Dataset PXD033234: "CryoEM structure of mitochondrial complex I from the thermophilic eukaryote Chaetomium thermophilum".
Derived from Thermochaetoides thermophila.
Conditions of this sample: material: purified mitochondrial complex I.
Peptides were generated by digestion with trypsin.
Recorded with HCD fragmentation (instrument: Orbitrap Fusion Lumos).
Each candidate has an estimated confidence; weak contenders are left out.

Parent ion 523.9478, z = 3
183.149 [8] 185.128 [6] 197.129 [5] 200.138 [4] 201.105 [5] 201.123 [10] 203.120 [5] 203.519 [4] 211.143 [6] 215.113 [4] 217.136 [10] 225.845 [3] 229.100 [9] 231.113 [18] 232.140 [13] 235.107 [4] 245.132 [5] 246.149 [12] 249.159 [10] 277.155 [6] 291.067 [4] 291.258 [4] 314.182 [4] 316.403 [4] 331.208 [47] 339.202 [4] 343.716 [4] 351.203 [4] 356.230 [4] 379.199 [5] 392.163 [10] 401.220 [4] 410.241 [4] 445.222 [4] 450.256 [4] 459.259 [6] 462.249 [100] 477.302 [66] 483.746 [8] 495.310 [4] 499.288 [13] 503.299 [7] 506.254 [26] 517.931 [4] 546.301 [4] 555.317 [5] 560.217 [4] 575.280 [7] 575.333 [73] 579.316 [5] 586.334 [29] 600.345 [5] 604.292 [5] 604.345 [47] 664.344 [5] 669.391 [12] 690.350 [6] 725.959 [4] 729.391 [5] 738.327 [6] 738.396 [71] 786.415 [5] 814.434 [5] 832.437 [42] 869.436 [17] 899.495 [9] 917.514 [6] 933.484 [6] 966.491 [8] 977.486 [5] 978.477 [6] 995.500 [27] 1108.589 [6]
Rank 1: KNLFTPMYLMVGR 99%
Intensity explained: 65%; Backbone bonds with an ion: 10 of 12; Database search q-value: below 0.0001; Neutral mass: 1568.822 Da
Marked peaks: 201.105 (int. PM-CO), 215.113 (y2-NH3), 217.136 (int. LM-CO), 229.100 (int. PM), 232.140 (y2), 245.132 (int. LM), 249.159 (int. YL-CO), 277.155 (int. YL), 314.182 (y3-NH3), 331.208 (y3), 339.202 (b3-NH3), 351.203 (b6^2), 356.230 (b3), 392.163 (int. PMY), 401.220 (int. LMVG), 445.222 (y4-NH3), 459.259 (int. LFTP), 462.249 (y4), 483.746 (y8^2), 503.299 (b4), 575.333 (y5), 586.334 (b5-H2O), 604.345 (b5), 664.344 (y11^2), 738.396 (y6), 814.434 (b7-H2O), 832.437 (b7), 869.436 (y7), 966.491 (y8), 977.486 (b8-H2O), 978.477 (b8-NH3), 995.500 (b8), 1108.589 (b9)